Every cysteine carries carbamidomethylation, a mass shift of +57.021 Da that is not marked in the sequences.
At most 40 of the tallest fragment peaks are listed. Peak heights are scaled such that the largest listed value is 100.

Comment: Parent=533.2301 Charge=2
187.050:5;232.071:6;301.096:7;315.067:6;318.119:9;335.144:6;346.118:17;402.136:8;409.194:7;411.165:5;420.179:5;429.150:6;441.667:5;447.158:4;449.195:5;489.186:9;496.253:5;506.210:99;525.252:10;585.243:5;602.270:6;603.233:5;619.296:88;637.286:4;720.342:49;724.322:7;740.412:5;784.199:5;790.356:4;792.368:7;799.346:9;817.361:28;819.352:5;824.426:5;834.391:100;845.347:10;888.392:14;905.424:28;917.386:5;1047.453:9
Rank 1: CANTLGNCR
Estimated confidence: near certain, 99%
Modifications: only the fixed ones; Elemental formula: C39H68N16O15S2; Theoretical neutral mass: 1064.4491 Da; Mass error: -3.3 ppm; Matched intensity: 77%; Bond coverage: 7 of 8; Protein match: Beta-defensin 22 (Defb22, Q8BVC1); Location: 27-35; Stretches of unproven order: C8-R9
Interpreted peaks: 335.144 y2 | 449.195 y3 | 506.210 y4 | 619.296 y5 | 720.342 y6 | 834.391 y7 | 905.424 y8 | 232.071 b2 | 346.118 b3 | 447.158 b4 | 489.186 y4-NH3 | 602.270 y5-NH3 | 817.361 y7-NH3 | 888.392 y8-NH3 | 429.150 b4-H2O | 318.119 a3

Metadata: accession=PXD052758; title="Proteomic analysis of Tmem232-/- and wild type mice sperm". The sample material stems from Mus musculus. Recorded for this sample: material: sperm from caudal epididymis; time: 8 weeks old; multiplexed genotypes: Tmem232 knockout and wild type. Protease for the digest: trypsin. Which instrument? timsTOF Pro. Fragment peaks have been charge-reduced to 1+ wherever their charge could be determined.